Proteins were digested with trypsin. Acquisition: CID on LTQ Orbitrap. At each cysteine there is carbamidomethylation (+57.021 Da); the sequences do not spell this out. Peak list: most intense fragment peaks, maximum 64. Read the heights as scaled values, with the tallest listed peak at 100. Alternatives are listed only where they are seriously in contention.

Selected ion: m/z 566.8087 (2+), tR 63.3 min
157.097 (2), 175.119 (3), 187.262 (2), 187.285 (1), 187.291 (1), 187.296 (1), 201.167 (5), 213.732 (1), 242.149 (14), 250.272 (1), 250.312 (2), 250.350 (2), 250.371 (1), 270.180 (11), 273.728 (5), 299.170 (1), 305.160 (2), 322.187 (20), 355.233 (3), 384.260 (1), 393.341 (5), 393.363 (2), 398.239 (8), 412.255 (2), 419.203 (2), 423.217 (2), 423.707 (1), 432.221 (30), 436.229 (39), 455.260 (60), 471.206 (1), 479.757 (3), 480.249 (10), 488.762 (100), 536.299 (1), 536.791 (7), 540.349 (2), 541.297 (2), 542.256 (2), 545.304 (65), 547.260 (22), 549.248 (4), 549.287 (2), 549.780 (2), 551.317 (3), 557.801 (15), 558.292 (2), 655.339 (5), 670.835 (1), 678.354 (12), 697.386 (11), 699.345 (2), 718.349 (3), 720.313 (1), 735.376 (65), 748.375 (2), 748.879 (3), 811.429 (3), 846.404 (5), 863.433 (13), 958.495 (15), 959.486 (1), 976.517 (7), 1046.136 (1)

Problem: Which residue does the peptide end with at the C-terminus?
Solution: Arginine (R).

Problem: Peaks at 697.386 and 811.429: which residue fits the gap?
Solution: With a residue mass of 114.043, asparagine (N) matches the gap of 114.043.

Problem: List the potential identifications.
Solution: [Carbamyl]-LLQGIENFR, 90%

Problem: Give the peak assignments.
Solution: 157.097 [b1+], 175.119 [y1+], 242.149 [int(LQ)], 270.180 [b2+], 299.170 [int(LQG)], 305.160 [y2-NH3+], 322.187 [y2+], 398.239 [b3+], 412.255 [int(LQGI)], 419.203 [y3-NH3+], 423.217 [y7-H2O++], 423.707 [y7-NH3++], 432.221 [y7++], 436.229 [y3+], 455.260 [b4+], 479.757 [y8-H2O++], 480.249 [y8-NH3++], 488.762 [y8++], 547.260 [y4-H2O+], 551.317 [b5-NH3+], 557.801 [prec-H2O++], 558.292 [prec-NH3++], 678.354 [y5+], 697.386 [b6+], 718.349 [y6-NH3+], 735.376 [y6+], 811.429 [b7+], 846.404 [y7-NH3+], 863.433 [y7+], 958.495 [b8+], 959.486 [y8-NH3+], 976.517 [y8+]

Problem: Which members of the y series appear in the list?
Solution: y1, y2, y3, y5, y6, y7 and y8.